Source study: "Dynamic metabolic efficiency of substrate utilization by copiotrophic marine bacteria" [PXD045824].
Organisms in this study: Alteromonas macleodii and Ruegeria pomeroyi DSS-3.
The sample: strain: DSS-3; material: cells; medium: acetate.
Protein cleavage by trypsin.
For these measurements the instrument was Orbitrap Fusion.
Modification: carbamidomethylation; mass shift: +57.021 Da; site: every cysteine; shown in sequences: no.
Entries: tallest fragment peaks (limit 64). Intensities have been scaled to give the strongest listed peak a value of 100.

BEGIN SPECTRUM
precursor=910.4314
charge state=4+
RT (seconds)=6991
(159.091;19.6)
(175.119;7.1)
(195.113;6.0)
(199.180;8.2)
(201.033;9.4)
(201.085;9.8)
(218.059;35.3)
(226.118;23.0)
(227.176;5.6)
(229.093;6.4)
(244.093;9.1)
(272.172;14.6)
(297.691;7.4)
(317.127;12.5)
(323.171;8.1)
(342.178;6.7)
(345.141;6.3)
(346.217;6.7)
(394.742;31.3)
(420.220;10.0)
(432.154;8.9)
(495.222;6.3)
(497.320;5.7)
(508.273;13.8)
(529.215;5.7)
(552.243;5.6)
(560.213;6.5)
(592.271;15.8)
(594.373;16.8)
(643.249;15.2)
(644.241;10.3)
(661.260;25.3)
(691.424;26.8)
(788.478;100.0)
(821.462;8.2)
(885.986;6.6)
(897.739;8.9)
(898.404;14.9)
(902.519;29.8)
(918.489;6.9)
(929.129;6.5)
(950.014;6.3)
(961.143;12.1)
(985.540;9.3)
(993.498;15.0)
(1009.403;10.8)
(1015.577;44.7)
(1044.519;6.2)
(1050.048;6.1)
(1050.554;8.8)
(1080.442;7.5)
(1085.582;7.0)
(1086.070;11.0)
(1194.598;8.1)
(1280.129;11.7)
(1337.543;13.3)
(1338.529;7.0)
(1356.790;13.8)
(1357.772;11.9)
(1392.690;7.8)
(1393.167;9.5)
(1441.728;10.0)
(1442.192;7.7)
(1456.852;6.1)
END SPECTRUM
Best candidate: GCVDQTPPPQGDGCAEAQEWVNNILNPPPPKPR (almost certain)
Modified residues: only the fixed ones
Chemical formula: C156H240N46O51S2
Error: -2.1 ppm
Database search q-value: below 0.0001
Source protein: Murein endopeptidase (mepA, Q5LWS6)
Location: 232-264
Species: Ruegeria pomeroyi
Neutral mass: 3637.696 Da
Identified fragments: 175.119: y1; 272.172: y2; 497.320: y4; 594.373: y5; 297.691: y5^2+; 691.424: y6; 346.217: y6^2+; 788.478: y7; 394.742: y7^2+; 902.519: y8; 821.462: y14^2+; 885.986: y15^2+; 950.014: y16^2+; 985.540: y17^2+; 1050.048: y18^2+; 1085.582: y19^2+; 1280.129: y23^2+; 1392.690: y25^2+; 961.143: y26^3+; 993.498: y27^3+; 218.059: b2; 317.127: b3; 432.154: b4; 560.213: b5; 661.260: b6; 643.249: b6-H2O; 644.241: b6-NH3; 195.113: internal PP; 199.180: internal IL-CO; 201.085: internal AE; 226.118: internal PQ; 227.176: internal IL; 229.093: internal NN; 244.093: internal DQ; 323.171: internal PPQ; 342.178: internal NNI; 345.141: internal DQT; 495.222: internal PPQGD; 552.243: internal PPQGDG; 592.271: internal PPPQGD; 159.091: Imm-W; 1050.554: y18^2+ M+1